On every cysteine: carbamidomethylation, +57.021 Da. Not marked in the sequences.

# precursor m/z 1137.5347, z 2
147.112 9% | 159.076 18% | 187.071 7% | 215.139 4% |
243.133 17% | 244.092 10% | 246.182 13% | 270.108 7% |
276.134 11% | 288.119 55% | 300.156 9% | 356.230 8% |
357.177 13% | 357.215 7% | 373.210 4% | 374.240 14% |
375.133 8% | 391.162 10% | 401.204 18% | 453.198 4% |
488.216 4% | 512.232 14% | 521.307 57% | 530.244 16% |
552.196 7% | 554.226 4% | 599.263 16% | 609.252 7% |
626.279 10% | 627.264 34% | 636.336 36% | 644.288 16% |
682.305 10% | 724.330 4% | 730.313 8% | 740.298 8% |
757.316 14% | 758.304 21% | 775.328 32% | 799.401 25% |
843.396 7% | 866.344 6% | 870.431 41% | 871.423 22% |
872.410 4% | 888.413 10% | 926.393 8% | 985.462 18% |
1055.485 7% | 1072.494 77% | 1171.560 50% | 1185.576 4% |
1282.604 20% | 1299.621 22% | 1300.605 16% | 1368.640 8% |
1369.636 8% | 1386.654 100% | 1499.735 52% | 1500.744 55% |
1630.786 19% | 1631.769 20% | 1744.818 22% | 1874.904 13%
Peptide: TGELENMLSQVSDAYDFQVK
Assignment confidence: 0.99
PTMs: none
Theoretical neutral mass: 2273.0522 Da
Bonds covered: 18 of 19
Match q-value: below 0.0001
Neutral mass: 2273.055 Da
Order not fixed by the main ion series: T1-G2
Ions assigned: 147.112 y1; 159.076 b2; 187.071 internal-GE; 215.139 internal-EL-CO; 243.133 internal-EL; 244.092 internal-EN; 246.182 y2; 270.108 b3-H2O; 276.134 internal-FQ; 288.119 b3; 300.156 internal-GEL; 356.230 y3-H2O; 357.177 internal-LEN; 357.215 y3-NH3; 373.210 a4; 374.240 y3; 375.133 internal-ENM; 391.162 internal-DFQ; 401.204 b4; 488.216 internal-LENM; 512.232 b5-H2O; 521.307 y4; 530.244 b5; 554.226 internal-YDFQ; 626.279 b6-H2O; 627.264 b6-NH3; 636.336 y5; 644.288 b6; 757.316 b7-H2O; 758.304 b7-NH3; 775.328 b7; 799.401 y6; 870.431 y7; 888.413 b8; 985.462 y8; 1072.494 y9; 1171.560 y10; 1282.604 y11-NH3; 1299.621 y11; 1368.640 y12-H2O; 1369.636 y12-NH3; 1386.654 y12; 1499.735 y13; 1500.744 y13 iso1; 1630.786 y14; 1744.818 y15

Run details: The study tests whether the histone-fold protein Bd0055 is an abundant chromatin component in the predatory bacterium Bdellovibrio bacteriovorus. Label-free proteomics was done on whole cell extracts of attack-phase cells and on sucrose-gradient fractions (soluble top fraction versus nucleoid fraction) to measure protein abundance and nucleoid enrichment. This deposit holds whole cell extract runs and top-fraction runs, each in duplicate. Experimental condition: organism: Bdellovibrio bacteriovorus; material: cells; extract: whole cell extract; method: Q Exactive, HCD, 120 min gradient. The protein sample was treated with trypsin for digestion. Note that fragmentation was by HCD.